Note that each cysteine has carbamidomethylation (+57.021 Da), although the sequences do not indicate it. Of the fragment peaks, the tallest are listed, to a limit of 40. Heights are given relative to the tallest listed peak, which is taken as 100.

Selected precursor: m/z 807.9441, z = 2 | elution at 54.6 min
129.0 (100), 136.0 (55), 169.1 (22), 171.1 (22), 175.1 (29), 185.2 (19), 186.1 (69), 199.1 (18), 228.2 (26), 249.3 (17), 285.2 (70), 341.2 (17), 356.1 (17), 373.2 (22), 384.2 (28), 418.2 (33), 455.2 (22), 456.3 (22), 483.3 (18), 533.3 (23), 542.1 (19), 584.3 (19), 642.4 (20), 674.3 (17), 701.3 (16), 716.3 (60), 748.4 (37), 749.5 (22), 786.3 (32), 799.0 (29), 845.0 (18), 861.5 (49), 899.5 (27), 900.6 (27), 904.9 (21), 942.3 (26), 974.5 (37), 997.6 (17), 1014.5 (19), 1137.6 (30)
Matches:
- TRDVEDIAIVGVATR	90%
Mods: none | Precursor error: -0.0 ppm | Intensity explained: 25% | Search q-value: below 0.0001 | Observed mass: 1613.874 Da
Fragment assignments: 175.1 is y1+, 356.1 is b3-NH3+, 373.2 is b3+, 455.2 is b4-NH3+, 584.3 is b5-NH3+, 716.3 is b6+, 748.4 is y14-H2O++, 799.0 is parent-H2O++, 899.5 is y9+, 997.6 is y10-NH3+, 1014.5 is y10+

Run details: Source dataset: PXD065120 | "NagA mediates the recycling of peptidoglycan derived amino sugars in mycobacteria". Origin (species): Mycolicibacterium smegmatis. Experimental condition: material: whole cells; medium: Middlebrook 7H9; time: mid-exponential phase (OD600 0.8); genotype: wild type. Proteins were cut into peptides with trypsin. What were the spectra measured on? Orbitrap Fusion. Fragment m/z values are accurate only to about 0.5.